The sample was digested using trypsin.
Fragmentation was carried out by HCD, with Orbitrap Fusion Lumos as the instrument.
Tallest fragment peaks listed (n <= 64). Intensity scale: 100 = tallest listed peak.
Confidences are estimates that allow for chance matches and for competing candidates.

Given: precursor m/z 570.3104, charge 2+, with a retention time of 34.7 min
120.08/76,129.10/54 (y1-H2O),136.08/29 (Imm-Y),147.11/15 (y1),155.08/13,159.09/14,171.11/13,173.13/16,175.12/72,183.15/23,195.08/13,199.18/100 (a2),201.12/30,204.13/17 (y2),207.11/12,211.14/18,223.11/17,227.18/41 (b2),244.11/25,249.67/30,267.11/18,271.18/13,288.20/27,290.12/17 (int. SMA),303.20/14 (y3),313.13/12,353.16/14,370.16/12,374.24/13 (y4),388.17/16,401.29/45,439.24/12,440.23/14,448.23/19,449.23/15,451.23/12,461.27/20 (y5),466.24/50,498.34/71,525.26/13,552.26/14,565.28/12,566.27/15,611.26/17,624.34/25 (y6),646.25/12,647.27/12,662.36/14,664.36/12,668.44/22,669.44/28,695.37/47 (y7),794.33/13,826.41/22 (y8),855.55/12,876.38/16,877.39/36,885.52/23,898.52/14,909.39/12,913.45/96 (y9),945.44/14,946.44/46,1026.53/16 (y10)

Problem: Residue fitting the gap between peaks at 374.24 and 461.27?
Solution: The step is 87.03; serine (S) has residue mass 87.03 and matches it.

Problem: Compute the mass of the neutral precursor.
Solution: 1138.606 Da. Working: subtract the proton mass 1.00728 from the m/z, then multiply by 2.

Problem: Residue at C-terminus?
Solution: It is lysine (K).

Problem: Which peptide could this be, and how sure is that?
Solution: LLSMAYSAVGK
P(correct): 0.99

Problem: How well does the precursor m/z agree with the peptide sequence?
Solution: The calculated m/z comes out at 570.3101, for an error of +0.5 ppm.

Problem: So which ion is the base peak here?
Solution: m/z 199.18 corresponds to a2, i.e. the first 2 residues (LL), charge 1+, minus CO.

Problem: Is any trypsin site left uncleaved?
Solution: Missed cleavages: none.

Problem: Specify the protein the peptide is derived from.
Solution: Proteasome adapter and scaffold protein ECM29 (Ecpas, Q6PDI5), residues 410 to 420.